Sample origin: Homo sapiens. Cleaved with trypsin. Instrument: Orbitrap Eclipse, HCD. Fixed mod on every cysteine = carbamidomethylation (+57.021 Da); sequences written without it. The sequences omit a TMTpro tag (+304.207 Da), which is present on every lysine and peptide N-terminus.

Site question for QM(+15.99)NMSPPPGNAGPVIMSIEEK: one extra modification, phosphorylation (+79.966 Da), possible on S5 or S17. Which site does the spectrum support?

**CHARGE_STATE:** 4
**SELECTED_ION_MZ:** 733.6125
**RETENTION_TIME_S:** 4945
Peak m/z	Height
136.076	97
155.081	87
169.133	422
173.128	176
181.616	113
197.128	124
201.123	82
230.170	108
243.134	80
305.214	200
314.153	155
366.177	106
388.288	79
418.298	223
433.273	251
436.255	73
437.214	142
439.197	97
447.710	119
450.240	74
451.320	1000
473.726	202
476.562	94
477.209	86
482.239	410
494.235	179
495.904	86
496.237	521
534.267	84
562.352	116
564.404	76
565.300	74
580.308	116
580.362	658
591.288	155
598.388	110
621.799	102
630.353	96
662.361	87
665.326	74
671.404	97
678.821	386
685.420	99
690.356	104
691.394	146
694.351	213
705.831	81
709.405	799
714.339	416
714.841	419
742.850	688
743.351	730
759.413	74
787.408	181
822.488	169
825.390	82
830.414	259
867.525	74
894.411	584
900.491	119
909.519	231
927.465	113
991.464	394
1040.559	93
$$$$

The ion evidence from y5 at 909.519 and y6 at 1040.559 matches a modified S5 and not a modification on S17. Result: site S5, QM(+15.99)NMS(+79.97)PPPGNAGPVIMSIEEK.

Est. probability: 99%
Fragment annotation: {"305.214": "whole tag", "366.177": "int(PPGN)", "433.273": "b1", "437.214": "int(PPGNA)", "451.320": "y1", "494.235": "int(PPGNAG)", "534.267": "int(PPPGNA)", "562.352": "y2-H2O", "580.308": "b2", "580.362": "y2", "630.353": "b3-CH4SO", "691.394": "y3-H2O", "694.351": "b3", "709.405": "y3", "822.488": "y4", "825.390": "b4", "894.411": "b5-H3PO4", "909.519": "y5", "991.464": "b6-H3PO4", "1040.559": "y6"}